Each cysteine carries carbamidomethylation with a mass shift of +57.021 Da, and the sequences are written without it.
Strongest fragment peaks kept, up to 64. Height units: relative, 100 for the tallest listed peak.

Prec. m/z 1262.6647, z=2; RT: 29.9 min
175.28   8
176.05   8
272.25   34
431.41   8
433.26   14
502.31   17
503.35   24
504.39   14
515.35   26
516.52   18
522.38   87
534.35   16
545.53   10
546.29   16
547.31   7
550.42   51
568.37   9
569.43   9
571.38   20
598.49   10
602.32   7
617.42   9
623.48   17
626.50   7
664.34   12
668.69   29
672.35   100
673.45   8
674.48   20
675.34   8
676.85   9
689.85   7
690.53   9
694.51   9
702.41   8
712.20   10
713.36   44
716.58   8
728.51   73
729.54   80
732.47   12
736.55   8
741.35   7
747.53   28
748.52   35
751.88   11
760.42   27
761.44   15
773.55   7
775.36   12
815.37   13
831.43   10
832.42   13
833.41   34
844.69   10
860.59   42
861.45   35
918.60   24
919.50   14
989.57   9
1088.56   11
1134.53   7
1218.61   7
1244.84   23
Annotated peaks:
522.38,b5+
728.51,y7+
918.60,b9-H2O+
674.48,b7-H2O+
502.31,y5+
815.37,y8+
664.34,a7+
598.49,y6-NH3+
702.41,y14++
176.05,y1+
431.41,y4+
Rank 1: KHAGQVAFPGGAVDSTDASLIAAALR[Deamidated] [toss-up, 40%]; THGLHVDTGDVLTLEGFCKLRR [long shot, 5%]; anything else [toss-up, 55%]
Observed mass: 2523.315 Da

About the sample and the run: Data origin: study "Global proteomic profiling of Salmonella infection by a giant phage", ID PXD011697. Species: Salmonella phage SPN3US. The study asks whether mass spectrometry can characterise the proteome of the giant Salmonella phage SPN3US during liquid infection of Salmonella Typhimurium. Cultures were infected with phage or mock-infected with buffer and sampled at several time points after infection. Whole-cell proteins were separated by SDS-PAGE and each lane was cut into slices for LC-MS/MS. Recorded for this sample: material: cells; medium: M9CA medium with glucose. For digestion, trypsin was used. MS/MS acquired on Orbitrap Fusion Lumos. MS2 resolution: low (0.5 m/z tolerance).